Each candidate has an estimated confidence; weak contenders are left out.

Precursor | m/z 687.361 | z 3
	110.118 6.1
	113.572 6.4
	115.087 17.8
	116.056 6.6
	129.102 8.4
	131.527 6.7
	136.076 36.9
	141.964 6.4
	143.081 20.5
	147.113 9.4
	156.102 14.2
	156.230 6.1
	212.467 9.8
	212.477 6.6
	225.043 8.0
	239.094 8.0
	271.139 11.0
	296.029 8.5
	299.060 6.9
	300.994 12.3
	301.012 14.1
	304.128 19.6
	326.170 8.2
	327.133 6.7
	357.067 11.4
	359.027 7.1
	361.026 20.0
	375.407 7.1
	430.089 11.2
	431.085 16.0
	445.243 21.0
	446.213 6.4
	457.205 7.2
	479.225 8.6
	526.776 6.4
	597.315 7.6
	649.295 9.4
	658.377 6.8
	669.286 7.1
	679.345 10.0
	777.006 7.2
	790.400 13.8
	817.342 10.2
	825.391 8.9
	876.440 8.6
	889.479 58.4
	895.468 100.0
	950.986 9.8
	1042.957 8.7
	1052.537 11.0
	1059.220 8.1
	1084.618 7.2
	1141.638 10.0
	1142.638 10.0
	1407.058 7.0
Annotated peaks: y1 +K at 147.113; y9 at 1084.618; y10 +G at 1141.638; y14(2+) at 790.400; y16(2+) +PL at 895.468; y16(3+) at 597.315; b2 +AA at 143.081; b3 +Q at 271.139; y1-H2O at 129.102; y17-NH3(2+) at 950.986; a2 at 115.087; int(PLD) at 326.170; int(PLDAHD) at 649.295; y10+i at 1142.638
Best candidate: AAQPLDAHDGPPTK[Lactyl]EITVK, unlikely, 30%; anything else, likely, 70%

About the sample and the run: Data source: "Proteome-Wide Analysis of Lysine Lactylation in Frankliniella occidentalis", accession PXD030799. The sample comes from Frankliniella sp. BIOUG14947-G11. Experimental condition: material: whole insect; extract: anti-lactyllysine immunoaffinity enrichment. Peptides were produced with trypsin as the protease. How were the spectra acquired? On Q Exactive HF, using HCD.